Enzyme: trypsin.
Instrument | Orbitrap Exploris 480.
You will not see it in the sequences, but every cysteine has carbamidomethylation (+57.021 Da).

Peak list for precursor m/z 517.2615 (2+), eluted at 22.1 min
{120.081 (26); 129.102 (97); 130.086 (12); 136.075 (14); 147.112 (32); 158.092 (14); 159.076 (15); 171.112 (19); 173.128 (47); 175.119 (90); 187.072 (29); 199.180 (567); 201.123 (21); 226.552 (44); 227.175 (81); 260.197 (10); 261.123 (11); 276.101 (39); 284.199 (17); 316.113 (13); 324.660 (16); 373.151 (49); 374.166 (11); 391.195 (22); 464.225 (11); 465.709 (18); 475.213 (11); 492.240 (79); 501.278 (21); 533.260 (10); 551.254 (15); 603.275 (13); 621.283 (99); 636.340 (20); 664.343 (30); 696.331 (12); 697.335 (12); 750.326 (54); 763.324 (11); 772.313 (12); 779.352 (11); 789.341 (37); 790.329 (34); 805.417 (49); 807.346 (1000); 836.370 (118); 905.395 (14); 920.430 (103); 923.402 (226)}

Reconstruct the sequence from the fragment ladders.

A precursor at m/z 517.2615 with charge 2+ means a neutral mass of 1032.508 Da.

The y-ion series, read from the C-terminus, with a start of 19.018 (water plus a proton):
y1 175.119: +156.101 = R
y3 391.195: +216.076 = a gap, perhaps D + T, or E + S
y4 492.240: +101.045 = T
y5 621.283: +129.043 = E
y6 750.326: +129.043 = E
y7 807.346: +57.020 = G
y8 920.430: +113.084 = L/I
Step from the final y ion to the whole peptide (MH+): 113.09 = L/I

Reading the b ions from the N-terminus, with a proton (1.007) as the start:
b2 227.175: +226.168 = a gap consistent with L/I + L/I
b3 284.199: +57.024 = G

Partial sequence: LLGEET[216.076 Da]R. Leu and Ile weigh the same, so both are written L.

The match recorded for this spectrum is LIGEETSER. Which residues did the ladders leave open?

- SE: calculated 216.075, observed 216.076
Whole peptide: calculated 1032.509 Da, measured 1032.508.

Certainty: almost certain, 99%
Peaks accounted for:
  158.092 y1-NH3
  159.076 internal GE-CO
  171.112 internal IG
  175.119 y1
  187.072 internal GE
  199.180 a2
  227.175 b2
  284.199 b3
  316.113 internal GEE
  374.166 y3-NH3
  391.195 y3
  475.213 y4-NH3
  492.240 y4
  603.275 y5-H2O
  621.283 y5
  750.326 y6
  789.341 y7-H2O
  807.346 y7
  920.430 y8